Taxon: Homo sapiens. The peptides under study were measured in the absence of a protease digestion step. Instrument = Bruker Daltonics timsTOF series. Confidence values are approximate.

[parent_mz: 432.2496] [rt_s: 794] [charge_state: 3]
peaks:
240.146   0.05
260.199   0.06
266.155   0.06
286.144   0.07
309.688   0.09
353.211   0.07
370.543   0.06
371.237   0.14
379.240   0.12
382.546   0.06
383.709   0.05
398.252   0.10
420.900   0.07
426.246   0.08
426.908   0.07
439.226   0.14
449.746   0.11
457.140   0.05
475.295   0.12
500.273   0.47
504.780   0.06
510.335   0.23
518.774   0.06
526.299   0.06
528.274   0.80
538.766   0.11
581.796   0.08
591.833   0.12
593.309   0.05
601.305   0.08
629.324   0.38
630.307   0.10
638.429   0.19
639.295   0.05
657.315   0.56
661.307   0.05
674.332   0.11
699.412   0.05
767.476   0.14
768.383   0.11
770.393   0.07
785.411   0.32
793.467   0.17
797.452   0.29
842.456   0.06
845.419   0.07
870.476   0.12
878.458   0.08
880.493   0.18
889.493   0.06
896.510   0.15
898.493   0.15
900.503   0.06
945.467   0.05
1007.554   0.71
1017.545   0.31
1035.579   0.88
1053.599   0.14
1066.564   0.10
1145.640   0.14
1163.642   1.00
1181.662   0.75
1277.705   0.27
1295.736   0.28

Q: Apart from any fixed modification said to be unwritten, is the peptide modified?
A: No, there is none to report.

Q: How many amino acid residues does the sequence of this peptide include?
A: A total of 10 residues.

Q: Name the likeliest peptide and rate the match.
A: REIEEKLHKL
Certainty: 0.99
Other possibilities: none in contention

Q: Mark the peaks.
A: 260.199 y2, 510.335 y4, 638.429 y5, 767.476 y6, 896.510 y7, 286.144 b2, 528.274 b4, 657.315 b5, 785.411 b6, 898.493 b7, 449.746 b7²⁺, 1163.642 b9, 379.240 y3-H2O, 639.295 b5-H2O, 768.383 b6-NH3, 880.493 b7-H2O, 1017.545 b8-H2O, 1145.640 b9-H2O, 371.237 a3, 500.273 a4, 629.324 a5, 426.246 parent-H2O³⁺, 266.155 internal HK